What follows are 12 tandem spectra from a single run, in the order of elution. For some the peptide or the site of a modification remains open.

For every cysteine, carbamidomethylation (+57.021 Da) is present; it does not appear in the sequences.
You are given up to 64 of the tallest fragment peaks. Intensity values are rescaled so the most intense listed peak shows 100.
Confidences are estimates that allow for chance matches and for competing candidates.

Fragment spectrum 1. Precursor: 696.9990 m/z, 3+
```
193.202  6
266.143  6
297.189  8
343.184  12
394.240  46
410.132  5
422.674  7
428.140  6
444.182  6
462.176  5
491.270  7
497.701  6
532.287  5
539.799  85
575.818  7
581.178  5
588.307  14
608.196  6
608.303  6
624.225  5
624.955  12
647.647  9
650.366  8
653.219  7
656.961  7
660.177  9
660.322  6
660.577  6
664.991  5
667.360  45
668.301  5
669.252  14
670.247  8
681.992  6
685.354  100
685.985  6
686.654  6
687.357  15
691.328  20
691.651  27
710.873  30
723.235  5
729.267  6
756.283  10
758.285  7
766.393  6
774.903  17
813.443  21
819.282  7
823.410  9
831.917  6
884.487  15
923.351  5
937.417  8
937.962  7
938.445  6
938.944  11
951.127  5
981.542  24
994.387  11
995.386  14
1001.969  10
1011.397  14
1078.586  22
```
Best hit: NTNNN(-17.03)QSPSAPPAKPPSTQR - 35%; or NTNNNQ(-17.03)SPSAPPAKPPSTQR - 10%; or N(-17.03)TNNNQSPSAPPAKPPSTQR - 10%; or NTNN(-17.03)NQSPSAPPAKPPSTQR - 10%; or other - 35%
The site of the modification is ambiguous.
Assignments under the best match:
| m/z | ion |
|---|---|
| 297.189 | int PAK |
| 343.184 | y6++ |
| 394.240 | int PPAK |
| 444.182 | b4+ |
| 491.270 | y9++ |
| 539.799 | y10++ |
| 588.307 | y5+ |
| 667.360 | y13++ |
| 669.252 | b6+ |
| 685.354 | y6+ |
| 691.328 | parent-NH3+++ |
| 710.873 | y14++ |
| 756.283 | b7+ |
| 766.393 | y15-NH3++ |
| 774.903 | y15++ |
| 813.443 | y7+ |
| 823.410 | y16++ |
| 884.487 | y8+ |
| 923.351 | b9-NH3+ |
| 981.542 | y9+ |
| 994.387 | b10-NH3+ |
| 1011.397 | b10+ |
| 1078.586 | y10+ |

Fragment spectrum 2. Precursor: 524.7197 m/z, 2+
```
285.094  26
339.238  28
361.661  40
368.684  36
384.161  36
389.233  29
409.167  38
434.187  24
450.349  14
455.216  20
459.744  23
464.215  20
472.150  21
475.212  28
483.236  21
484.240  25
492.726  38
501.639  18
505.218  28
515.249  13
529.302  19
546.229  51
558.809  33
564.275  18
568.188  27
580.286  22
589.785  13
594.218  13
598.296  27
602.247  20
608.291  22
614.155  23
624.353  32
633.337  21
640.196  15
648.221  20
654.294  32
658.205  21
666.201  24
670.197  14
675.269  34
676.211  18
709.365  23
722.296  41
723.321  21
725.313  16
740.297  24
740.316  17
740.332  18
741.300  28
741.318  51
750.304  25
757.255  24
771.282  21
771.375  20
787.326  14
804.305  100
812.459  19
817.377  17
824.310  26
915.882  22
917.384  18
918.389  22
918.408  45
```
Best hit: MLEEHM(+15.99)DK - 75%; or other - 25%
Assignments:
| m/z | ion |
|---|---|
| 409.167 | y3+ |
| 546.229 | y4+ |
| 675.269 | y5+ |
| 740.316 | y6-CH4SO+ |
| 787.326 | b6+ |
| 804.305 | y6+ |
| 917.384 | y7+ |

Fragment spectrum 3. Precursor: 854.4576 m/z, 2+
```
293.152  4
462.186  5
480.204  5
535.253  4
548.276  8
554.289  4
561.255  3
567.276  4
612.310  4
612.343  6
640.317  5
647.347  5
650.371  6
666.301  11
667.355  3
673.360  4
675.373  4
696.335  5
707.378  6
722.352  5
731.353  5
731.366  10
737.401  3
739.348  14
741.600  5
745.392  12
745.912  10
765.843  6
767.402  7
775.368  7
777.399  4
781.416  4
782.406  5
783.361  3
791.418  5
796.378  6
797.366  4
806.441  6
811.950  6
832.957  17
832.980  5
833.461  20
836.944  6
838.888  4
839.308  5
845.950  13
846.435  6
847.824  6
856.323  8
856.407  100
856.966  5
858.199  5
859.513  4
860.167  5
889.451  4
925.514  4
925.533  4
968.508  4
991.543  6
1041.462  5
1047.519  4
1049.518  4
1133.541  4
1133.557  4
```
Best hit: (+43.01)-AFGKTVAHLQTVQHK - 10%; or (+43.01)-AFGKTVAHIQTVQHK - 10%; or AFGK(+43.01)TVAHLQTVQHK - 5%; or other - 75%
Assignments under the best match:
| m/z | ion |
|---|---|
| 548.276 | b5+ |
| 612.343 | y5+ |
| 647.347 | b6+ |
| 781.416 | b14++ |
| 845.950 | parent-NH3++ |

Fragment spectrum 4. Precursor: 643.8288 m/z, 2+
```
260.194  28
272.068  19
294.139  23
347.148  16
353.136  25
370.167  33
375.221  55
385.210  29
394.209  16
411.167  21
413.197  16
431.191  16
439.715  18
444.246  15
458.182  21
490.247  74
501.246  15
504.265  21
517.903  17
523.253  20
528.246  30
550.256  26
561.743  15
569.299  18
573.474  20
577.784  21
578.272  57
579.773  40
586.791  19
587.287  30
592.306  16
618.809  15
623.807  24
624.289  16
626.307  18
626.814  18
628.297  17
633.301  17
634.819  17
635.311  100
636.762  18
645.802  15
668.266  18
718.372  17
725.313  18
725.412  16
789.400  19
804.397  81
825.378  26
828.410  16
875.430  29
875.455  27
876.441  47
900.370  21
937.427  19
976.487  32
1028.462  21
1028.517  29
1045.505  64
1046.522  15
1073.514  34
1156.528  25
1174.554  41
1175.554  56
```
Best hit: LQS(-18.01)TASQVDDLK - 85%; or other - 15%
Assignments:
| m/z | ion |
|---|---|
| 260.194 | y2+ |
| 294.139 | b3-NH3+ |
| 370.167 | int QS(-18.01)TA |
| 375.221 | y3+ |
| 394.209 | b4-H2O+ |
| 458.182 | int QVDD |
| 490.247 | y4+ |
| 523.253 | y10++ |
| 578.272 | y11-H2O++ |
| 587.287 | y11++ |
| 634.819 | parent-H2O++ |
| 635.311 | parent-NH3++ |
| 804.397 | y7+ |
| 875.430 | y8+ |
| 976.487 | y9+ |
| 1045.505 | y10+ |
| 1156.528 | y11-NH3+ |

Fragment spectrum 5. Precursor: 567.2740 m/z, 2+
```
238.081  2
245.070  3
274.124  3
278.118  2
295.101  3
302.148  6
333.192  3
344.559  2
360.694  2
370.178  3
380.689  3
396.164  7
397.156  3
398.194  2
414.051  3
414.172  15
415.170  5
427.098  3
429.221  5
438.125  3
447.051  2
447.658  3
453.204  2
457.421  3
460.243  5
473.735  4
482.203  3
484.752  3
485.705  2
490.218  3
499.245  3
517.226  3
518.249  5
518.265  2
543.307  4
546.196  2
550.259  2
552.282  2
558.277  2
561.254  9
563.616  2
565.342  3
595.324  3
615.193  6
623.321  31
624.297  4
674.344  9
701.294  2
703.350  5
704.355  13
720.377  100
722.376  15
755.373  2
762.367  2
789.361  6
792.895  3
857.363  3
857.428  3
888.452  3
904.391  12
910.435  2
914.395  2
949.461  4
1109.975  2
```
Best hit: FEHPGFIMR - 40%; or other - 60%
Assignments:
| m/z | ion |
|---|---|
| 302.148 | int PGF |
| 360.694 | y6++ |
| 396.164 | b3-H2O+ |
| 414.172 | b3+ |
| 429.221 | y7++ |
| 558.277 | parent-H2O++ |
| 623.321 | y5+ |
| 703.350 | y6-NH3+ |
| 720.377 | y6+ |
| 857.428 | y7+ |

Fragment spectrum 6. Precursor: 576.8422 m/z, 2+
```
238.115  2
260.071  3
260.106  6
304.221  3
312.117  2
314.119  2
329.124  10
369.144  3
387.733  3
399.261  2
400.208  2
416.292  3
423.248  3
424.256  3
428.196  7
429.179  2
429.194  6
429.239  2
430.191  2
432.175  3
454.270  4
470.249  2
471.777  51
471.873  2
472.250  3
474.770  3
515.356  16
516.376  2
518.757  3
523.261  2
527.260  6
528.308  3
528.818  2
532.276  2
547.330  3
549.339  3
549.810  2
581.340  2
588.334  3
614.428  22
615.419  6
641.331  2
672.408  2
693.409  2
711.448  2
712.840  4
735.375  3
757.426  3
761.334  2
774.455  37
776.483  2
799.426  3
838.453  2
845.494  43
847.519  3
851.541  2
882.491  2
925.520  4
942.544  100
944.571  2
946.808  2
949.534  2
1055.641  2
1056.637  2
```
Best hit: PIPACVVLKR - 99%
Assignments:
| m/z | ion |
|---|---|
| 329.124 | int PAC |
| 387.733 | y6++ |
| 399.261 | y3-NH3+ |
| 416.292 | y3+ |
| 423.248 | y7++ |
| 471.777 | y8++ |
| 472.250 | int CVVL |
| 515.356 | y4+ |
| 527.260 | int PACVV |
| 528.308 | y9++ |
| 614.428 | y5+ |
| 757.426 | y6-NH3+ |
| 774.455 | y6+ |
| 845.494 | y7+ |
| 925.520 | y8-NH3+ |
| 942.544 | y8+ |
| 1055.641 | y9+ |
| 1056.637 | y9+ isotope |

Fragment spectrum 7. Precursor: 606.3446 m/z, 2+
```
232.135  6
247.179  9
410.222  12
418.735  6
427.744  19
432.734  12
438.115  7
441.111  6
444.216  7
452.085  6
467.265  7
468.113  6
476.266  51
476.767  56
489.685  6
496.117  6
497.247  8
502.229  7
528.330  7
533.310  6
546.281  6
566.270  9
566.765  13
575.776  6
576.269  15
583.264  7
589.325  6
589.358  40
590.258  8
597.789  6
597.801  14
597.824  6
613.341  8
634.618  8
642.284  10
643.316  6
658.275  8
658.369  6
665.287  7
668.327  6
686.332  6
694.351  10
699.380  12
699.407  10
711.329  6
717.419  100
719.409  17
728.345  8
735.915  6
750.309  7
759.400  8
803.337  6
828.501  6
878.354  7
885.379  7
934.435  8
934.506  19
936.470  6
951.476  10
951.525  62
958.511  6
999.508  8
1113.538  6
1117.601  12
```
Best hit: FLPHQTVTIR - 80%; or other - 20%
Assignments:
| m/z | ion |
|---|---|
| 418.735 | y7-H2O++ |
| 427.744 | y7++ |
| 467.265 | y8-H2O++ |
| 476.266 | y8++ |
| 476.767 | y8++ isotope |
| 589.358 | y5+ |
| 597.824 | parent-NH3++ |
| 699.407 | y6-H2O+ |
| 717.419 | y6+ |
| 934.506 | y8-NH3+ |
| 951.525 | y8+ |

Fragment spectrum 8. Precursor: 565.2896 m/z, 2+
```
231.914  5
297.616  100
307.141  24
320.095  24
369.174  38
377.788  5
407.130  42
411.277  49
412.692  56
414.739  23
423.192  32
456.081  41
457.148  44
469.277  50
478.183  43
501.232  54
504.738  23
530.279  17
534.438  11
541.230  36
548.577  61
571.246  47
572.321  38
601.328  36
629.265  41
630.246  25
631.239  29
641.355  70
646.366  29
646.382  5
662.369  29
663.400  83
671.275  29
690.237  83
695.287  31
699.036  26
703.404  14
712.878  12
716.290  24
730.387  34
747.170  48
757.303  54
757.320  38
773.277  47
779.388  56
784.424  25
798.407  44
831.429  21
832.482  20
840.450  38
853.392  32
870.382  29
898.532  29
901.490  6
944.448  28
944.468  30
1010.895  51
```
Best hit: STTGHGESILK - 85%; or other - 15%
Assignments:
| m/z | ion |
|---|---|
| 541.230 | b6+ |
| 572.321 | y5-NH3+ |
| 646.366 | y6+ |
| 757.303 | b8+ |
| 840.450 | y8+ |
| 870.382 | b9+ |

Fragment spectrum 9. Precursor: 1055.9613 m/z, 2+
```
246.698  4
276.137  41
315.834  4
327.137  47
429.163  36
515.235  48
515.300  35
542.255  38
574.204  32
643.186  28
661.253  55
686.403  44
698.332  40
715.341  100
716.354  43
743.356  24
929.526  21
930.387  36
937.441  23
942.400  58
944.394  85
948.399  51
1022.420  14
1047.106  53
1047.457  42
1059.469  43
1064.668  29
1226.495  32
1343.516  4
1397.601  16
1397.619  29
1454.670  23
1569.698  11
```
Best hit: INENADGSFDYGLFQINGH - 75%; or other - 25%
Assignments:
| m/z | ion |
|---|---|
| 327.137 | y3+ |
| 542.255 | b5+ |
| 698.332 | y6-NH3+ |
| 715.341 | y6+ |
| 930.387 | b9-H2O+ |
| 942.400 | y17++ |
| 948.399 | b9+ |
| 1047.457 | parent-NH3++ |
| 1226.495 | b11+ |
| 1397.619 | y12+ |
| 1454.670 | y13+ |
| 1569.698 | y14+ |

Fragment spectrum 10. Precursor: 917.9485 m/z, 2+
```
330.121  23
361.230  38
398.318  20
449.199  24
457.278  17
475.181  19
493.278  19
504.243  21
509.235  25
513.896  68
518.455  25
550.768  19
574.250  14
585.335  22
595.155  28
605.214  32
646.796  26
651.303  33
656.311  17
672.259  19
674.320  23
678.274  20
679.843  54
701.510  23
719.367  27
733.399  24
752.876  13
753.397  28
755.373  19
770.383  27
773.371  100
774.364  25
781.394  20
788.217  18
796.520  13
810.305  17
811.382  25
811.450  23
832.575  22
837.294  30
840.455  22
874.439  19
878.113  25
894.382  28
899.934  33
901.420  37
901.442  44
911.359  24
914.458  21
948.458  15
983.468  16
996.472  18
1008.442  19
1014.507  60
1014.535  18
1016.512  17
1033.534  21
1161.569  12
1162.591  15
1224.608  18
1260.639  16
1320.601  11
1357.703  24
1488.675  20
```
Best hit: DVDFPVFLQPTNANEK picked at isotope +1 - 90%
Assignments:
| m/z | ion |
|---|---|
| 330.121 | b3+ |
| 574.250 | b5+ |
| 752.876 | y13++ |
| 755.373 | y7-H2O+ |
| 773.371 | y7+ |
| 901.442 | y8+ |
| 1014.535 | y9+ |
| 1161.569 | y10+ |
| 1260.639 | y11+ |
| 1357.703 | y12+ |

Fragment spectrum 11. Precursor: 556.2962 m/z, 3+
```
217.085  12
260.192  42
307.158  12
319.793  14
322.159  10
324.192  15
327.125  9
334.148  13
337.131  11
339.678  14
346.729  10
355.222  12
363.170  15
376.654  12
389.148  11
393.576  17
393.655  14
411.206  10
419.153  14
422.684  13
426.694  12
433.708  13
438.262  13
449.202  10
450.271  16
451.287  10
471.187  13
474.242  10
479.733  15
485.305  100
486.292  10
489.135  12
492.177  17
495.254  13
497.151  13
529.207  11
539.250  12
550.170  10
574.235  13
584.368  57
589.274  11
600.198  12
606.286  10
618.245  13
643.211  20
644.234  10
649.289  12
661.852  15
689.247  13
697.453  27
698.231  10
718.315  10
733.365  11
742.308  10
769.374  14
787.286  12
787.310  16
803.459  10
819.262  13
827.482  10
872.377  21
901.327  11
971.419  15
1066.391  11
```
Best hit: ALPFWN(-17.03)EEIVPQIK - 35%; or other - 65%
Assignments:
| m/z | ion |
|---|---|
| 260.192 | y2+ |
| 485.305 | y4+ |
| 584.368 | y5+ |
| 697.453 | y6+ |
| 733.365 | y12-NH3++ |

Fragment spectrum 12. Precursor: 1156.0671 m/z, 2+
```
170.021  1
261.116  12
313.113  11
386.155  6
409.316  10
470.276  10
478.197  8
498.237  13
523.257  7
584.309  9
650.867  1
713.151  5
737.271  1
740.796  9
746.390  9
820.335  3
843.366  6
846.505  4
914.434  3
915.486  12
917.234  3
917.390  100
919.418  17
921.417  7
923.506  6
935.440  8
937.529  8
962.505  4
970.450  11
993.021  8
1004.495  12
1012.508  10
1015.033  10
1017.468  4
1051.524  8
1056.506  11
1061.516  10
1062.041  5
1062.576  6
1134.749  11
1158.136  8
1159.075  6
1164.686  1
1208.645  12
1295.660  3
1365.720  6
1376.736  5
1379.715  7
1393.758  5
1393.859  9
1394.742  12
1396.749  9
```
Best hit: SLGLPEN(+0.98)HIVFSVPIDQCIDG - 45%; or other - 55%
Assignments:
| m/z | ion |
|---|---|
| 746.390 | b14++ |
| 820.335 | y7+ |
| 915.486 | b17-H2O++ |
| 917.390 | y8+ |
| 962.505 | b9+ |
| 1004.495 | b18++ |
| 1208.645 | b11+ |
| 1295.660 | b12+ |
| 1376.736 | b13-H2O+ |
| 1394.742 | b13+ |

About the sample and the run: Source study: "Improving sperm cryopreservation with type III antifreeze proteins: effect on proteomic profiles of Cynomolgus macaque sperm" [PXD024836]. The sample: organism: Macaca fascicularis; material: sperm. Protein digestion was performed with trypsin. Measured on timsTOF Pro.